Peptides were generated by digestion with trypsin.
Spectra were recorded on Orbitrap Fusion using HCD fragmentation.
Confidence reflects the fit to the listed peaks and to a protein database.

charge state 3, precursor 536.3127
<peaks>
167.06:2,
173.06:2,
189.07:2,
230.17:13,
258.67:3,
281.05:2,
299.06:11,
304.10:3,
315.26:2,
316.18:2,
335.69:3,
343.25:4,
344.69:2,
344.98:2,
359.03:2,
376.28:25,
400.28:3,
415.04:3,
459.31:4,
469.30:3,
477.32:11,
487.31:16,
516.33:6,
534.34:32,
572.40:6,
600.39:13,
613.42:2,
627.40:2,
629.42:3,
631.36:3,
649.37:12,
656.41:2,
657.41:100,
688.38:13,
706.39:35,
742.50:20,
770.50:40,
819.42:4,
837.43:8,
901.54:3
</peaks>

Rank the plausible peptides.
[TMT6plex]-LGSLGIMGDGTK[TMT6plex]
How sure: very high, 99%

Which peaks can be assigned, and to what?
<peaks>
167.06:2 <unassigned>,
173.06:2 <internal GD>,
189.07:2 <internal MG>,
230.17:13 <intact tag>,
258.67:3 <y3-18^2+>,
281.05:2 <unassigned>,
299.06:11 <unassigned>,
304.10:3 <internal MGD>,
315.26:2 <a1>,
316.18:2 <y4-18^2+>,
335.69:3 <unassigned>,
343.25:4 <b1>,
344.69:2 <y5-18^2+>,
344.98:2 <unassigned>,
359.03:2 <unassigned>,
376.28:25 <y1>,
400.28:3 <b2>,
415.04:3 <unassigned>,
459.31:4 <a3>,
469.30:3 <b3-18>,
477.32:11 <y2>,
487.31:16 <b3>,
516.33:6 <y3-18>,
534.34:32 <y3>,
572.40:6 <a4>,
600.39:13 <b4>,
613.42:2 <unassigned>,
627.40:2 <unassigned>,
629.42:3 <a5>,
631.36:3 <y4-18>,
649.37:12 <y4>,
656.41:2 <unassigned>,
657.41:100 <b5>,
688.38:13 <y5-18>,
706.39:35 <y5>,
742.50:20 <a6>,
770.50:40 <b6>,
819.42:4 <y6-18>,
837.43:8 <y6>,
901.54:3 <b7>
</peaks>

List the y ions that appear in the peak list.
y1, y2, y3, y4, y5 and y6.

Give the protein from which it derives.
GH04232p (CT16527, Q9VPZ5), residues 184 to 195.